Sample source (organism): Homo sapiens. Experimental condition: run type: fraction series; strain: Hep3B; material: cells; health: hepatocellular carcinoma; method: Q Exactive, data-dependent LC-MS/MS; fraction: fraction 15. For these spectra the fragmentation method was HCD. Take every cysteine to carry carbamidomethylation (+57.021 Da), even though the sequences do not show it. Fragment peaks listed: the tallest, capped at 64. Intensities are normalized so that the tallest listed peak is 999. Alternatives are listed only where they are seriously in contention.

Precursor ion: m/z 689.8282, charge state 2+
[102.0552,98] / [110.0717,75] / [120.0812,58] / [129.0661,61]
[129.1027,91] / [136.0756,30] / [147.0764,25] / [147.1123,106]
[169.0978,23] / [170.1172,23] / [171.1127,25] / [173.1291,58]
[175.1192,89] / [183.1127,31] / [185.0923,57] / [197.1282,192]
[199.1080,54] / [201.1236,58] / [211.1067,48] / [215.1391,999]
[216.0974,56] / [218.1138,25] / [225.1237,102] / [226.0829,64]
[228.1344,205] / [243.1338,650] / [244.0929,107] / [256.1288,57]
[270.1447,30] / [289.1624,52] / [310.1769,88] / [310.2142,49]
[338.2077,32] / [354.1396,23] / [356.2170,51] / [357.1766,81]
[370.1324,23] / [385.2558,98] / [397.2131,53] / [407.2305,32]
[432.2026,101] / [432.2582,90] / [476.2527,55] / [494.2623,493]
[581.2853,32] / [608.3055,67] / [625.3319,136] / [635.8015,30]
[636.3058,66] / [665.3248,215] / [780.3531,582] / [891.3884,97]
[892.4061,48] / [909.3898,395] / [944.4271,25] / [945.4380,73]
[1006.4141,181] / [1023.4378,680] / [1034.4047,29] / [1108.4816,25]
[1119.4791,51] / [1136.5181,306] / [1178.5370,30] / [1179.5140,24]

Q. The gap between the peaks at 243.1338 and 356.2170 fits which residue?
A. The gap equals 113.0832 and corresponds to leucine or isoleucine (L/I), which has a residue mass of 113.0841.

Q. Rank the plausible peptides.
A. EIINEN[Deamidated]GNPSYK, 99%

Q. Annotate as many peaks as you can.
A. {"147.11": "y1", "310.18": "y2", "397.21": "y3", "494.26": "y4", "608.31": "y5", "665.32": "y6", "780.35": "y7", "909.39": "y8", "1023.44": "y9", "1136.52": "y10", "243.13": "b2", "356.22": "b3", "129.10": "y1-H2O", "476.25": "y4-H2O", "891.39": "y8-H2O", "1006.41": "y9-NH3", "1119.48": "y10-NH3", "225.12": "b2-H2O", "338.21": "b3-H2O", "581.29": "b5-H2O", "102.06": "a1", "215.14": "a2", "185.09": "internal PS", "216.10": "internal NE-CO", "226.08": "internal NE-H2O", "228.13": "internal IN", "244.09": "internal NE", "357.18": "internal INE", "136.08": "Y immonium"}

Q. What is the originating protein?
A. Thioredoxin domain-containing protein 12 (TXNDC12, O95881), residues 127 to 138.

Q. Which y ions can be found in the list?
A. y1, y2, y3, y4, y5, y6, y7, y8, y9 and y10.

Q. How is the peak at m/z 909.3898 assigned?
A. The annotation at m/z 909.3898 is y8, which stands for the last 8 residues (ENGNPSYK), charge 1+.

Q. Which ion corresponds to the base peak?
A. Identity of m/z 215.1391: a2 - the first 2 residues (EI), charge 1+, minus CO.